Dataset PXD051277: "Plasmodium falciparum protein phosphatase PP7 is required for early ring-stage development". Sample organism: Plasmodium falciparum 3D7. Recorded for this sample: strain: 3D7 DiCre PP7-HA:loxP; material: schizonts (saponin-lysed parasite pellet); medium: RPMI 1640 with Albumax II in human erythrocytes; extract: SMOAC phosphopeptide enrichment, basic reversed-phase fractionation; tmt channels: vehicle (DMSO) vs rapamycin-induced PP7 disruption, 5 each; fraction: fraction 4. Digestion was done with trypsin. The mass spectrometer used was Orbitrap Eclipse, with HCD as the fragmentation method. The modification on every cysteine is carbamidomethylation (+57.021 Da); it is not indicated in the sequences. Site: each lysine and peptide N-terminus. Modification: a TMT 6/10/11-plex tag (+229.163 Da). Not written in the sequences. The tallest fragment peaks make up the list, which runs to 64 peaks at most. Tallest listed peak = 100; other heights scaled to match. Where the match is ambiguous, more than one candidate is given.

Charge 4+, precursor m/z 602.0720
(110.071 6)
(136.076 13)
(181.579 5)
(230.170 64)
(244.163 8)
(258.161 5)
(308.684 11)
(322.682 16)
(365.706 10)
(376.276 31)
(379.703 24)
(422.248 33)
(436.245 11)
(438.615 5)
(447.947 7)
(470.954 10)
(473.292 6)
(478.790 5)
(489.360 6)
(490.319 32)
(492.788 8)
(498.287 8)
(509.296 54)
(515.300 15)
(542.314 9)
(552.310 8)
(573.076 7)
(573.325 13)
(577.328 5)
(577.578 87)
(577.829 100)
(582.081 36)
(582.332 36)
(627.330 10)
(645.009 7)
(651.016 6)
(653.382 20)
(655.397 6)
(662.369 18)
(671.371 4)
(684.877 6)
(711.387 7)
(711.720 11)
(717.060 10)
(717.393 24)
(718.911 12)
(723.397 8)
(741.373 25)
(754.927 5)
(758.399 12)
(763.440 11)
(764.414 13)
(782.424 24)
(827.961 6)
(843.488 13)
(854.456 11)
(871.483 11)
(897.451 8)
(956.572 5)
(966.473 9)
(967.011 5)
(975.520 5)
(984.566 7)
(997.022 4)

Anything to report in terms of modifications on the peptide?
Yes. What should be reported: phosphorylation on S8.

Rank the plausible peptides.
* REENIIKS[Phospho]DEYNK | 0.99

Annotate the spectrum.
m/z 136.076: imm(Y)
m/z 230.170: intact tag
m/z 258.161: b2^2+
m/z 322.682: b3^2+
m/z 376.276: y1
m/z 379.703: b4^2+
m/z 436.245: b5^2+
m/z 447.947: b7^3+
m/z 473.292: y2-NH3
m/z 490.319: y2
m/z 492.788: b6^2+
m/z 498.287: b2-NH3
m/z 577.578: precursor-H3PO4^4+
m/z 577.829: precursor-H3PO4^4+ isotope
m/z 627.330: b3-NH3
m/z 653.382: y3
m/z 662.369: y7-H3PO4^2+
m/z 718.911: y8-H3PO4^2+
m/z 741.373: b4-NH3
m/z 758.399: b4
m/z 763.440: b9-H3PO4^2+
m/z 764.414: y4-H2O
m/z 782.424: y4
m/z 827.961: b10-H3PO4^2+
m/z 843.488: a5
m/z 854.456: b5-NH3
m/z 871.483: b5
m/z 897.451: y5
m/z 956.572: a6
m/z 966.473: y6-H3PO4
m/z 984.566: b6

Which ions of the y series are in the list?
y1, y2, y3, y4 and y5.

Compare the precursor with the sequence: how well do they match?
Expected m/z 602.0725; deviation -0.8 ppm.

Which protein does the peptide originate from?
Uncharacterized protein (PF3D7_0824800, Q8IB82), residues 596 to 608.